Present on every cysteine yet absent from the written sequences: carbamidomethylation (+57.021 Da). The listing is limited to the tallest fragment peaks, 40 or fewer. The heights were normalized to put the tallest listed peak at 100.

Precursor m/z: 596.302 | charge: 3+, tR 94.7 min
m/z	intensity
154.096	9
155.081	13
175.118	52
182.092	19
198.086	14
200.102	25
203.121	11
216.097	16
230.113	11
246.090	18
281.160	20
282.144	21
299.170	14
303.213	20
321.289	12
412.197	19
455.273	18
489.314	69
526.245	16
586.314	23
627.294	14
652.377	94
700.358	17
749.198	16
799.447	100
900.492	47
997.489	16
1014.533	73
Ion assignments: 175.118 y1, 182.092 b2-H2O, 198.086 NT-H2O internal, 200.102 b2, 216.097 NT internal, 230.113 TQ internal, 246.090 MN internal, 281.160 b3-H2O, 282.144 b3-NH3, 299.170 b3, 303.213 y2, 412.197 b4-H2O, 489.314 y4, 526.245 b5-H2O, 627.294 b6-H2O, 652.377 y5, 799.447 y6, 900.492 y7, 1014.533 y8
Match: QAVMNTQNTFYSVKR (secure)
PTMs: none | Formula: C77H123N23O24S | Theoretical neutral mass: 1785.8832 Da | Share of listed intensity explained: 83% | Cleavages seen: 9 of 14

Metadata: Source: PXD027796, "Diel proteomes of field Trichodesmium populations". Field populations of the nitrogen-fixing cyanobacterium Trichodesmium were sampled over a diel cycle in the subtropical Atlantic to follow day-night oscillations of the proteome. Colonies were collected in biological triplicate at several time points, and the study asks how photosynthesis and nitrogen fixation can occur together during the day. Conditions of this sample: organism: Trichodesmium; material: colonies of mixed morphology; setting: open ocean surface, subtropical Atlantic; extract: SDS protein extract, tryptic digest. enzyme=trypsin. Spectrometer: Q Exactive HF.